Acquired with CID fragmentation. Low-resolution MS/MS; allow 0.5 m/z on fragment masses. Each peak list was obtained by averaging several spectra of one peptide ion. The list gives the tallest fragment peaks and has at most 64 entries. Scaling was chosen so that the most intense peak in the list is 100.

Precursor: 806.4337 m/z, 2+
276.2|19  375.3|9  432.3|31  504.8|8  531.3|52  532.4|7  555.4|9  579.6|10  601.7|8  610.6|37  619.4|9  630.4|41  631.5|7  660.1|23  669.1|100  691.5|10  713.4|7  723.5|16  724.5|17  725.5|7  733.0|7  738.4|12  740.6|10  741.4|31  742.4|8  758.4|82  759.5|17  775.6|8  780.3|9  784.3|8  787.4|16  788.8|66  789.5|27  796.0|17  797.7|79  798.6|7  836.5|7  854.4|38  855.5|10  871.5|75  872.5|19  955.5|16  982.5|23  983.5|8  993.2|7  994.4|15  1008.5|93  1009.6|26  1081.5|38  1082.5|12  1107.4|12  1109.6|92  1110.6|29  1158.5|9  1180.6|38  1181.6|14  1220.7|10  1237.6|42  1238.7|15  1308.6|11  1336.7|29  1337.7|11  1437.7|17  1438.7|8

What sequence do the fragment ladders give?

The precursor is at m/z 806.4337, its charge is 2+, and its neutral mass is 1610.853 Da.

y ladder, starting at 19.018 for water plus a proton, read from the C-terminus:
y ion 432.3: +413.3 = a gap, not read here
y ion 531.3: +99.0 = V
y ion 630.4: +99.1 = V
y ion 758.4: +128.0 = K/Q
y ion 871.5: +113.1 = L/I
y ion 1008.5: +137.0 = H
y ion 1109.6: +101.1 = T
y ion 1237.6: +128.0 = K/Q
y ion 1336.7: +99.1 = V
Interval from the last y ion to the full peptide (MH+): 275.2 = a gap that could be F + K/Q, or K/Q + M(+15.99)

Take a proton (1.007) as the start and read the b series from the N-terminus:
b2 276.2: +275.2 = a gap that could be F + K/Q, or K/Q + M(+15.99)
b3 375.3: +99.1 = V
b ion 741.4: +366.1 = a gap, not read here
b ion 854.4: +113.0 = L/I
b ion 982.5: +128.1 = K/Q
b ion 1081.5: +99.0 = V
b ion 1180.6: +99.1 = V
b ion 1308.6: +128.0 = K/Q
b ion 1437.7: +129.1 = E
Delta (MH+ - H2O - last b): 156.1 = R

Partial sequence: [275.2 Da]V(K/Q)THL(K/Q)VV(K/Q)ER. Mass does not tell L from I, so L stands for either.

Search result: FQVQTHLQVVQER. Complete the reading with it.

FQ accounts for the 275.2 gap (calc. 275.127).
Calculated mass 1610.853 Da; observed 1610.853 Da.

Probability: 99%
Peak annotations: y11^2+ 669.1; y8 1008.5; y9 1109.6; y6 758.4; p-H2O^2+ 797.7; y7 871.5; y4 531.3; y10 1237.6; y5 630.4; b9 1081.5; b10 1180.6; b7 854.4; b6 741.4; y3 432.3; y9 M+1 1110.6; y11 1336.7; y8 M+1 1009.6; b8 982.5; b2 276.2; y7 M+1 872.5; b12 1437.7; y6 M+1 759.5; y10 M+1 1238.7; b10 M+1 1181.6; b9 M+1 1082.5; y11 M+1 1337.7; b11 1308.6; y10-NH3 1220.7; b7 M+1 855.5; y10^2+ 619.4; y9^2+ 555.4; b3 375.3; b8 M+1 983.5; b6 M+1 742.4; b12 M+1 1438.7; y8^2+ 504.8; b7-H2O 836.5; y5 M+1 631.5; y4 M+1 532.4; a6 713.4; y12^2+ 733.0